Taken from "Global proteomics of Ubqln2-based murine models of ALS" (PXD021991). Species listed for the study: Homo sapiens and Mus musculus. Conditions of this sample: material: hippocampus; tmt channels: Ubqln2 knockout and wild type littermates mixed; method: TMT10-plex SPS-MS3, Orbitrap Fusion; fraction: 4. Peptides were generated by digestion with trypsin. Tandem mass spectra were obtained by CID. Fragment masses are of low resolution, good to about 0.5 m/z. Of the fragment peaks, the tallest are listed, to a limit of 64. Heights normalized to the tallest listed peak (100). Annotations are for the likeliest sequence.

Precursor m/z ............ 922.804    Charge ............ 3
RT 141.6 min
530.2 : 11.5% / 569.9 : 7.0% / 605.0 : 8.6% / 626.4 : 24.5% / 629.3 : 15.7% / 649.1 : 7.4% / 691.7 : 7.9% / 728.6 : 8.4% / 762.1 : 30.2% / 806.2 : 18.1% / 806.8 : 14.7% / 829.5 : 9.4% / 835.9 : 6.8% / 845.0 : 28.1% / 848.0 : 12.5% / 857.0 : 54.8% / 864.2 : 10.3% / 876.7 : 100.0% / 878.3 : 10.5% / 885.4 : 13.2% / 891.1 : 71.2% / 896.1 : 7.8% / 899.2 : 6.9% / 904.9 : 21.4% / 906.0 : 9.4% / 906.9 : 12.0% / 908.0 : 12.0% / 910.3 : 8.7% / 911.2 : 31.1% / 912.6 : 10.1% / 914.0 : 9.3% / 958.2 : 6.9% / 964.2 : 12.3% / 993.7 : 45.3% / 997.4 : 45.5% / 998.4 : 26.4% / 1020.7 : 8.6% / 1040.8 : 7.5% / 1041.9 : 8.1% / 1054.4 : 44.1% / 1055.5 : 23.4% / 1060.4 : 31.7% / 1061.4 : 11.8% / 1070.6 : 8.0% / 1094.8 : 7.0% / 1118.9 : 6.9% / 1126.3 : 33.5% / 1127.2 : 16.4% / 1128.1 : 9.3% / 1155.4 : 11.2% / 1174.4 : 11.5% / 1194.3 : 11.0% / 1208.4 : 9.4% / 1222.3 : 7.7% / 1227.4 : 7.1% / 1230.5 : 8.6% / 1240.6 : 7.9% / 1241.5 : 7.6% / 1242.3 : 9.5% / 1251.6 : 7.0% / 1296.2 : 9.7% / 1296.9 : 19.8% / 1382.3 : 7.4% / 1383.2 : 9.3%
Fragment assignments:
  530.2 y4
  629.3 y5
  649.1 y13++
  762.1 b12-H2O++
  806.2 b13++
  829.5 y7
  848.0 b14-H2O++
  857.0 b14++
  876.7 b15-H2O++
  885.4 b15++
  997.4 y9
  998.4 y9 isotope
  1040.8 y20++
  1054.4 y10
  1055.5 y10 isotope
  1060.4 b19-H2O++
  1118.9 b20++
  1155.4 y11
  1194.3 b8
  1251.6 b9
  1296.9 b23++
  1382.3 b10
Top candidate: [TMT6plex]-TNQLEDTYGMSAATGPATVVQNLR
ID confidence: 99%
Formula: C114[13C]4H193N32[15N]O41S
Calculated mass: 2765.3857 Da
Bond coverage: 12 of 23
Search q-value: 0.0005